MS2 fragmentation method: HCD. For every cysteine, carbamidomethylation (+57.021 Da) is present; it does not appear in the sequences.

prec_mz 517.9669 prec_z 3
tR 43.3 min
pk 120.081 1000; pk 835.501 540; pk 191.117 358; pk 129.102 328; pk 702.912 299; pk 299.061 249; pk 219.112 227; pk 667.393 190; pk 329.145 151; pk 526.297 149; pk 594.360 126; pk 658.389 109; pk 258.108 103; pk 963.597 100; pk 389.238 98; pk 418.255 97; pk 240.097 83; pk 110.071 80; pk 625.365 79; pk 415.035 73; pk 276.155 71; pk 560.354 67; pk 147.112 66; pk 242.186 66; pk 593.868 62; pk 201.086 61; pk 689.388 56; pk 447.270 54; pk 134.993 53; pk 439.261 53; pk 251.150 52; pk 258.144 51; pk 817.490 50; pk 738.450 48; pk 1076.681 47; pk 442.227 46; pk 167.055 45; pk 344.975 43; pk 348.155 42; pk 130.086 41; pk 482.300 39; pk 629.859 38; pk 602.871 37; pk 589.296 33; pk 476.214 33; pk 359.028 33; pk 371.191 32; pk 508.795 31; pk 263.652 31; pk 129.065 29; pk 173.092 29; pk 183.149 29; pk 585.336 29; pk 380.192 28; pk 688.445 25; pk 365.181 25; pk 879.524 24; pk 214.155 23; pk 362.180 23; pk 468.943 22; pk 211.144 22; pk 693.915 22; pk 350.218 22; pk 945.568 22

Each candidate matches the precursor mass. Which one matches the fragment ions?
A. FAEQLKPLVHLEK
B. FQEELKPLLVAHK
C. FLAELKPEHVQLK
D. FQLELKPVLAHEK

A fits best. For the b and y ions, the match counts are 19 for A, 2 for B, 2 for C and 3 for D.

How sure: 99%
Ions assigned:
mz,ion
147.112,y1
276.155,y2
389.238,y3
526.297,y4
263.652,y4 2+
625.365,y5
738.450,y6
835.501,y7
418.255,y7 2+
963.597,y8
482.300,y8 2+
1076.681,y9
602.871,y10 2+
667.393,y11 2+
702.912,y12 2+
468.943,y12 3+
219.112,b2
348.155,b3
476.214,b4
589.296,b5
129.102,y1-H2O
130.086,y1-NH3
258.144,y2-H2O
817.490,y7-H2O
593.868,y10-H2O 2+
594.360,y10-NH3 2+
658.389,y11-H2O 2+
191.117,a2
173.092,internal AE-CO
183.149,internal PL-CO
201.086,internal AE
211.144,internal PL
240.097,internal EQ-H2O
242.186,internal LK
251.150,internal HL
258.108,internal EQ
329.145,internal AEQ
350.218,internal LVH
362.180,internal HLE-H2O
371.191,internal EQL
380.192,internal HLE
442.227,internal AEQL
447.270,internal PLVH
560.354,internal PLVHL
110.071,immonium H
120.081,immonium F